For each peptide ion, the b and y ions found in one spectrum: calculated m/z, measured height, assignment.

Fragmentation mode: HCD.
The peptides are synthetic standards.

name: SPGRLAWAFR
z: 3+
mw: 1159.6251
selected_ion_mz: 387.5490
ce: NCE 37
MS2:
175.12,809 y1+
185.09,30 b2+
199.61,10 b4++
322.19,320 y2+
393.22,769 y3+
398.21,60 b4+
460.27,40 y7++
488.78,999 y8++
493.76,20 b9++
511.30,40 b5+
537.30,270 y9++
579.30,430 y4+
582.34,70 b6+
650.34,320 y5+
763.42,250 y6+
$$$$

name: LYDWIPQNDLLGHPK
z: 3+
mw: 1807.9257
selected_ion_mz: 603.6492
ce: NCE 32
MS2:
147.11,20 y1+
244.17,360 y2+
277.15,170 b2+
381.22,50 y3+
392.18,270 b3+
438.25,170 y4+
511.27,30 y9++
551.33,140 y5+
559.80,999 y10++
578.26,140 b4+
616.34,90 y11++
664.41,100 y6+
691.34,50 b5+
779.44,70 y7+
893.48,170 y8+
1021.54,40 y9+
1118.60,519 y10+
1231.68,10 y11+
$$$$

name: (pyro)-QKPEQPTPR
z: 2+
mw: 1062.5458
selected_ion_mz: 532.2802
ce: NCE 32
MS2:
175.12,60 y1+
240.13,380 b2+
272.17,130 y2+
299.67,10 y5++
337.19,60 b3+
373.22,50 y3+
412.72,819 y7++
466.23,100 b4+
470.27,999 y4+
594.29,120 b5+
598.33,270 y5+
691.34,10 b6+
727.37,160 y6+
792.39,30 b7+
824.43,619 y7+
$$$$

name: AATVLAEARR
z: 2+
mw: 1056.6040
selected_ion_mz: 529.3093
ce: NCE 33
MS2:
143.08,240 b2+
175.12,999 y1+
244.13,749 b3+
301.67,80 y5++
331.22,100 y2+
343.20,280 b4+
358.21,150 y6++
402.26,320 y3+
407.75,300 y7++
456.28,90 b5+
458.27,509 y8++
493.79,260 y9++
531.30,180 y4+
602.34,569 y5+
715.42,519 y6+
883.50,370 b9+
915.54,170 y8+
$$$$

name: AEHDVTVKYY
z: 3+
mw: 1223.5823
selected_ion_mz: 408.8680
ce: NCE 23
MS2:
182.08,220 y1+
201.09,120 b2+
227.09,200 b4++
276.62,70 b5++
286.66,130 y4++
327.15,300 b6++
337.18,320 y5++
338.15,60 b3+
345.14,250 y2+
386.72,10 y6++
440.73,20 b8++
453.17,899 b4+
473.24,629 y3+
512.76,110 y8++
522.26,220 b9++
552.24,579 b5+
572.31,999 y4+
577.28,230 y9++
653.29,250 b6+
673.36,500 y5+
752.36,60 b7+
772.42,20 y6+
880.45,30 b8+
887.45,20 y7+
$$$$

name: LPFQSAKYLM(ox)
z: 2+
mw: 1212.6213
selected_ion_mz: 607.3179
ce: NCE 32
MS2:
166.05,460 y1+
211.14,320 b2+
279.14,210 y2+
358.21,100 b3+
428.72,30 y7++
442.20,120 y3+
468.25,70 b8++
486.27,80 b4+
502.25,50 y8++
524.79,30 b9++
550.78,999 y9++
570.30,160 y4+
573.30,20 b5+
641.33,180 y5+
644.34,40 b6+
728.36,629 y6+
772.44,80 b7+
856.42,450 y7+
935.50,250 b8+
1003.49,549 y8+
1048.58,100 b9+
1100.54,100 y9+
$$$$

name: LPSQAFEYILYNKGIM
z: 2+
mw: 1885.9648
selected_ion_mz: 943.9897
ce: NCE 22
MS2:
497.27,91 b5+
562.30,91 y5+
725.37,272 y6+
812.92,454 b14++
838.45,272 y7+
869.46,999 b15++
887.45,272 y15++
936.45,182 b8+
951.53,91 y8+
1049.53,272 b9+
1162.61,182 b10+
$$$$

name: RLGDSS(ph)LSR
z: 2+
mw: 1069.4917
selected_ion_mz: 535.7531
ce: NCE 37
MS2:
175.12,999 y1+
262.15,260 y2+
270.19,180 b2+
327.21,90 b3+
375.24,110 y3+
442.24,919 b4+
529.27,80 b5+
801.31,30 y7+
809.36,50 b7+
$$$$

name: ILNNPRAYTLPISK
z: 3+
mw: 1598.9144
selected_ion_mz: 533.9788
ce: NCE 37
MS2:
147.11,230 y1+
222.64,20 y4++
227.18,180 b2+
234.14,999 y2+
341.22,20 b3+
347.23,50 y3+
444.28,609 y4+
522.29,20 b9++
557.37,40 y5+
573.34,120 y10++
630.36,70 y11++
658.41,30 y6+
687.38,410 y12++
743.92,310 y13++
821.48,20 y7+
892.51,20 y8+
1043.56,370 b9+
1145.67,30 y10+
1156.65,20 b10+
1253.70,100 b11+
$$$$